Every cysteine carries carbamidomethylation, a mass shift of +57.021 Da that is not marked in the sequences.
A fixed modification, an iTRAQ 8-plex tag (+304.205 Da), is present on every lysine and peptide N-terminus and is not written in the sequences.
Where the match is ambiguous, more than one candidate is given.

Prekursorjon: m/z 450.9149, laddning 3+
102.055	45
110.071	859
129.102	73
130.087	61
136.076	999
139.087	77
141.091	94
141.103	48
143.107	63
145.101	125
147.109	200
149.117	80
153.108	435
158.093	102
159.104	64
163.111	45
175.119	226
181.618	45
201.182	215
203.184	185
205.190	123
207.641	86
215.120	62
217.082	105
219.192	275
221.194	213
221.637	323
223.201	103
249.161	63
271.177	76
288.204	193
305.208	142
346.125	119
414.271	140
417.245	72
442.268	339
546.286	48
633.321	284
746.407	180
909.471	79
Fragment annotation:
102.06 imm E
110.07 imm H
136.08 imm Y
158.09 y(1)-NH3
175.12 y(1)
217.08 int SE
221.64 b(1) 2+
271.18 y(2)-NH3
288.20 y(2)
346.13 int SEE
414.27 a(1)
417.25 y(3)
442.27 b(1)
546.29 y(4)
633.32 y(5)
746.41 y(6)
909.47 y(7)
Ranked matches:
  HYLSEELR: confident
PTMs: only the fixed ones
Molecular formula: C53[13C]7H95N16[15N]O18
Precursor error: -1.3 ppm
Intensity explained: 59%
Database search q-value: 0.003

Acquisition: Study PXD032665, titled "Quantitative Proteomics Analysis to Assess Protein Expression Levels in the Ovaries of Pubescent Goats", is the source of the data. The analysed material came from Capra hircus. Experimental condition: strain: Anhui white goat; material: ovary; itraq mix: prepubertal and pubertal ovaries. Digested with trypsin. The peptides were measured on Q Exactive HF.